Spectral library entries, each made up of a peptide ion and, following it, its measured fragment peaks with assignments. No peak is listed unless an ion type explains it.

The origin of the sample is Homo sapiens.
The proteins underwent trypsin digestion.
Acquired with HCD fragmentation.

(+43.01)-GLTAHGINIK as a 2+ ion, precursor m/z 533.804
129.102 999 y1-H2O
130.086 589 y1-NH3
147.113 921 y1
186.124 247 a2
214.118 574 b2
260.197 363 y2
285.155 364 int(GIN)
297.156 677 b3-H2O
315.166 301 b3
341.205 705 y6++
368.192 278 b4-H2O
374.239 396 y3
376.724 255 y7++
422.214 320 int(HGIN)
427.247 418 y8++
544.345 930 y5
580.284 340 b6
681.403 786 y6
693.368 241 b7
752.442 482 y7
807.409 583 b8
853.489 449 y8
Certainty: secure, 99%